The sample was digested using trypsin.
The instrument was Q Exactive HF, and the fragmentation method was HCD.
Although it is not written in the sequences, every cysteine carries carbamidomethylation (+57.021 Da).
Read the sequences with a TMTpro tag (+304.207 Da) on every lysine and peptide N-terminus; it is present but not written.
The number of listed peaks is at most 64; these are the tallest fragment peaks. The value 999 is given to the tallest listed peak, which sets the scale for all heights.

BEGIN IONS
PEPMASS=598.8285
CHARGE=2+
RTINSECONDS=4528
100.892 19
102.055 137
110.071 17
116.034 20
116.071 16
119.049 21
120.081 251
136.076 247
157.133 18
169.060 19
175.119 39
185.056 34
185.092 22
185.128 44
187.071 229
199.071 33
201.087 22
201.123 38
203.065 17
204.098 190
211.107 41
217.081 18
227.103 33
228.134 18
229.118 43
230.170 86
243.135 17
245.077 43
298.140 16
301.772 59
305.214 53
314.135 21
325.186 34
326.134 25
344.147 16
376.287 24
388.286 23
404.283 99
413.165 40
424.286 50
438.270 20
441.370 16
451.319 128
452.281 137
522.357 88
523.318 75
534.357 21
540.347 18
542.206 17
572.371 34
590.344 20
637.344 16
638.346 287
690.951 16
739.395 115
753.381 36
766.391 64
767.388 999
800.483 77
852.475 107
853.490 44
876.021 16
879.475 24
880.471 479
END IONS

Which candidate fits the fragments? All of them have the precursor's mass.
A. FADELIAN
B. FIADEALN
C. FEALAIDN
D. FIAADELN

Option A. The matched b and y ions number 6 for A, 2 for B, 1 for C and 1 for D.

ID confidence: high, 98%
Fragment ions:
mz,ion
204.098,y2
452.281,b1
523.318,b2
638.346,b3
767.388,b4
880.471,b5
116.034,y1-NH3
187.071,y2-NH3
424.286,a1
739.395,a4
852.475,a5
157.133,int IA-CO
185.128,int IA
217.081,int DE-CO
243.135,int EL
245.077,int DE
102.055,immonium E
120.081,immonium F
305.214,tag ion